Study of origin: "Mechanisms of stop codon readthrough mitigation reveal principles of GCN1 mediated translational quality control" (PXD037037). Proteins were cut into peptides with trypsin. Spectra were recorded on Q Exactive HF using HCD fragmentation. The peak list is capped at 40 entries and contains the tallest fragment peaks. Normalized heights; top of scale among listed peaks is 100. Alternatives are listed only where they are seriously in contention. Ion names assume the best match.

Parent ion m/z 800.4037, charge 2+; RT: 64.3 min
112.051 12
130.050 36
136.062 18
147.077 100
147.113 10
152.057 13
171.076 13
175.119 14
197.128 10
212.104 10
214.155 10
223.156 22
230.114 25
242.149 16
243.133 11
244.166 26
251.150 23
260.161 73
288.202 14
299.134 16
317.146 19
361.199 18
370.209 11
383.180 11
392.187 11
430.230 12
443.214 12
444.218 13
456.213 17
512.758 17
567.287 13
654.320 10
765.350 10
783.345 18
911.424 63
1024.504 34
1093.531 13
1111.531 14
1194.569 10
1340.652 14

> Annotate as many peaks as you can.
130.050: y1-NH3; 147.077: y1; 212.104: internal TQ-H2O; 223.156: a2; 230.114: internal TQ; 242.149: y2-H2O; 243.133: y2-NH3; 251.150: b2; 260.161: y2; 299.134: internal QST-H2O; 317.146: internal QST; 361.199: b3-H2O; 370.209: y3-H2O; 383.180: b7-H2O^2; 392.187: b7^2; 430.230: internal IQST; 456.213: b8^2; 512.758: b9^2; 567.287: b5; 654.320: b6; 765.350: b7-H2O; 911.424: b8; 1024.504: b9; 1093.531: b10-H2O; 1111.531: b10; 1194.569: b11-H2O; 1340.652: b12

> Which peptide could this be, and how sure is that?
HIQSTSEQLSTQLQ (almost certain)

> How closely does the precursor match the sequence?
Against the calculated m/z of 800.4023, the error is +1.8 ppm.

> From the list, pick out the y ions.
y1 and y2.